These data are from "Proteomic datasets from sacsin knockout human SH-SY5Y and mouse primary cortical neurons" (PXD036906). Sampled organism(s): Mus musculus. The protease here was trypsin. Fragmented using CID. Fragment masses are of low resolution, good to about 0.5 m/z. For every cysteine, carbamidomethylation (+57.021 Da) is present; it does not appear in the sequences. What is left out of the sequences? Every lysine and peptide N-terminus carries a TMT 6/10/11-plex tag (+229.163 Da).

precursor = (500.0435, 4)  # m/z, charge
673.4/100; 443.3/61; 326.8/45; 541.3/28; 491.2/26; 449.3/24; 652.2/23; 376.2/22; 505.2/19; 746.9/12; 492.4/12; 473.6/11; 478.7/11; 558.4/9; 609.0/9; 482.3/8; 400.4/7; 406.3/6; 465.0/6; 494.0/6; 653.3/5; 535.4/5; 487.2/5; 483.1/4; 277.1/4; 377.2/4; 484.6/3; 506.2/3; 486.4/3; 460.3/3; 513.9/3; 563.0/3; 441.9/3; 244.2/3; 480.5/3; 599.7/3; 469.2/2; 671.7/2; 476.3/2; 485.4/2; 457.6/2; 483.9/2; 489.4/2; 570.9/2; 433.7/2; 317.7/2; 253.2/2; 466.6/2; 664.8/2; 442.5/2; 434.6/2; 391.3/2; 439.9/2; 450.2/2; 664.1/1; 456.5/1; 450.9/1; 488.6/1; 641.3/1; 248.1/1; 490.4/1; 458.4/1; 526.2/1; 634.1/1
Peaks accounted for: b8(2+) 673.4, y3(2+) 326.8, y3 652.2, y1 376.2, y2 505.2, b9(2+) 746.9, b6(2+) 558.4, b7(2+) 609.0, y3 isotope 653.3, y2-H2O 487.2, y1 isotope 377.2, y2 isotope 506.2
Peptide matches:
#1 KIEASQTEFEK - 99%
Mods: only the fixed ones | Elemental formula: C81[13C]12H152N17[15N]3O27 | Calculated mass: 1996.1449 Da | Error: -0.0 ppm | Explained intensity: 47% | Cleavages seen: 5 of 10 | Protein: Protein transport protein Sec31A (Sec31a, Q3UPL0) | Protein positions: 460-470 | Stretches of unproven order: K1-Q6